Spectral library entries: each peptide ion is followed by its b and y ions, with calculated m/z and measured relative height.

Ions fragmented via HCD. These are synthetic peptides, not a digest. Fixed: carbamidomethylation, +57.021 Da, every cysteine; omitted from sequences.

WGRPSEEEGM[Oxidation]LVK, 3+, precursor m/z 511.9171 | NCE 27
147.11	163	y1
246.18	59	y2
346.69	11	y6²⁺
357.17	30	b6²⁺
359.27	34	y3
400.21	21	b3
421.69	64	b7²⁺
486.21	33	b8²⁺
563.32	196	y5
584.29	22	b5
588.24	37	b10²⁺
644.78	22	b11²⁺
645.82	88	y11²⁺
674.33	999	y12²⁺
692.36	153	y6
821.41	104	y7
1387.63	12	b12

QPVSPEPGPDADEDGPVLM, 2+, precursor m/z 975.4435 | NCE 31
150.06	176	y1
226.12	266	b2
263.14	583	y2
325.19	442	b3
638.31	999	b6
792.39	134	b8
1004.47	223	b10
1075.51	189	b11
1312.57	219	y13
1319.57	138	b13
1434.60	134	b14
1491.62	813	b15

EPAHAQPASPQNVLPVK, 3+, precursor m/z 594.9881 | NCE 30
147.11	399	y1
227.10	127	b2
246.18	46	y2
343.23	482	y3
366.18	149	b7²⁺
401.70	57	b8²⁺
445.21	98	b9²⁺
447.77	999	y8²⁺
456.32	231	y4
491.29	159	y9²⁺
555.39	78	y5
634.29	309	b6
669.43	337	y6
797.49	139	y7
889.42	176	b9
894.54	544	y8
981.57	292	y9

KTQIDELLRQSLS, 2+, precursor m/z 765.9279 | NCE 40
219.13	58	y2
230.15	174	b2
358.21	119	b3
434.22	68	y4
586.32	35	b5
590.33	319	y5
656.86	52	b11²⁺
703.41	298	y6
715.36	42	b6
816.49	442	y7
941.53	69	b8
945.54	940	y8
1060.56	999	y9
1097.63	42	b9
1173.65	624	y10
1301.71	261	y11
1402.75	350	y12

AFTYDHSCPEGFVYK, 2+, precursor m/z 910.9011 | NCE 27
147.11	273	y1
219.11	204	b2
310.18	999	y2
320.16	235	b3
409.24	299	y3
556.31	57	y4
598.25	38	b5
612.28	377	y10²⁺
613.33	299	y5
633.25	243	b11²⁺
669.79	193	y11²⁺
706.78	203	b12²⁺
735.31	328	b6
751.32	467	y12²⁺
756.32	117	b13²⁺
801.85	836	y13²⁺
822.34	246	b7
839.43	557	y7
875.38	190	y14²⁺
982.37	437	b8
999.46	305	y8
1086.49	606	y9
1208.47	252	b10
1223.55	436	y10
1265.49	270	b11
1338.58	363	y11
1412.56	559	b12
1501.64	55	y12
1511.63	810	b13
1602.69	59	y13
1674.69	170	b14